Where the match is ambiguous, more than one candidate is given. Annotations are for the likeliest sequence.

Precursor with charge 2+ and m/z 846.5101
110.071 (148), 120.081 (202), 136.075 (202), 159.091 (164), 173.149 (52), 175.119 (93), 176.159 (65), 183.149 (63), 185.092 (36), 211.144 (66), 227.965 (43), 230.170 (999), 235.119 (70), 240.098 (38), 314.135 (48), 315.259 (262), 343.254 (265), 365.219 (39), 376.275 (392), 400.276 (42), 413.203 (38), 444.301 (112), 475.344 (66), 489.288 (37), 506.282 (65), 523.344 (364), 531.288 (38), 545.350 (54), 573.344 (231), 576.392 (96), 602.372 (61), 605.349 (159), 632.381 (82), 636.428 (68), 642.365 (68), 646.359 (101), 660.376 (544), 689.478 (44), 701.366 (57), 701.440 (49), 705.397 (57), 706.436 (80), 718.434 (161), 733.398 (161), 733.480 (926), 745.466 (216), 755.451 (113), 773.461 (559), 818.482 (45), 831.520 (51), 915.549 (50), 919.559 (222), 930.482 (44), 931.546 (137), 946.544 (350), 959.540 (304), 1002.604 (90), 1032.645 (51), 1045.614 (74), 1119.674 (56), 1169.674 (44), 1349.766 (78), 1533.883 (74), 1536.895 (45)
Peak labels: 120.08 F immonium, 159.09 W immonium, 183.15 internal PI-CO, 211.14 internal PI, 230.17 intact tag, 315.26 a1, 343.25 b1, 376.28 y1, 444.30 b2, 523.34 y2, 545.35 a3, 573.34 b3, 632.38 a4, 636.43 y3, 642.37 b4-H2O, 660.38 b4, 733.48 y4, 745.47 a5, 755.45 b5-H2O, 773.46 b5, 919.56 y5, 931.55 a6, 959.54 b6, 1032.65 y6, 1119.67 y7, 1169.67 b8, 1349.77 y9
Proposed sequence: [+229.1629]-ITESLWPIFK[+229.1629], high
Modifications: a TMT 6/10/11-plex tag on the N-terminus and a TMT 6/10/11-plex tag on K10
Monoisotopic mass: 1691.0064 Da
Intensity explained: 69%
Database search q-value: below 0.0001
Protein match: Protein BUD31 homolog (l(1)10Bb, O97454)
Stretches of unproven order: none

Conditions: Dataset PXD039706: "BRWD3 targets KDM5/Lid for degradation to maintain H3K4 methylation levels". Biological source: Drosophila melanogaster. Experimental condition: material: embryos; time: 18-24 h after egg laying; extract: anti-HA immunoprecipitation; mixed conditions: BRWD3-HA IP and Oregon-R control IP, 3 replicates each. The protein sample was treated with trypsin for digestion. MS2 spectra: HCD, acquired on Orbitrap Fusion.